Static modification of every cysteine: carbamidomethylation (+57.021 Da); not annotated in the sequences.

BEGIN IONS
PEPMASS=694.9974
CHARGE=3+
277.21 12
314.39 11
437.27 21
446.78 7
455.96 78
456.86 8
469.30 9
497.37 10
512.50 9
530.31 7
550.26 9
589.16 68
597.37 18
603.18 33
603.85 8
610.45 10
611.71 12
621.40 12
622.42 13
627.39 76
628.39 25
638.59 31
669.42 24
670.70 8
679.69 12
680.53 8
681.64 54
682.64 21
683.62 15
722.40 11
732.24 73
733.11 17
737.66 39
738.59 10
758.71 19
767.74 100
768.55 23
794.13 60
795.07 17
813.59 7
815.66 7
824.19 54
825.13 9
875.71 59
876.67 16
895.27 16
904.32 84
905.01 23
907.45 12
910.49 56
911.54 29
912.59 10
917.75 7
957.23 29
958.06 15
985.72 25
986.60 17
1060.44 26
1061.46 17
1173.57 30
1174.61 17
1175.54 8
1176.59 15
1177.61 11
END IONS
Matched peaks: y5++ at 314.39, y8++ at 455.96, a4 at 469.30, b4 at 497.37, y9++ at 512.50, y4 at 530.31, b5 at 610.45, y11++ at 622.42, y5 at 627.39, y5 isotope at 628.39, y16+++ at 638.59, b12++ or y12++ at 679.69, y13++ at 737.66, y14++ at 794.13, y7 at 813.59, y15++ at 875.71, y8 at 910.49, y8 isotope at 911.54, y16++ at 957.23, y17++ at 985.72, b9 at 1060.44, b9 isotope at 1061.46, b10 at 1173.57, b10 isotope at 1174.61
Putative IDs:
#1 IGYYLDDGYIPSVPSMHR (45%)
#2 IGYYIDDGYIPSVPSMHR (45%)
Leucine and isoleucine cannot be told apart here.
Neutral mass: 2081.970 Da

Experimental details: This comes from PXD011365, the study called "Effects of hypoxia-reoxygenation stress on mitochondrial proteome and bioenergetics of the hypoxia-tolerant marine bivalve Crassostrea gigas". Taxonomy: Magallana gigas. The sample: material: gill mitochondria; extract: phosphoprotein-enriched mitochondrial proteins. Digestion protease: trypsin. Fragment tolerance: 0.5 m/z.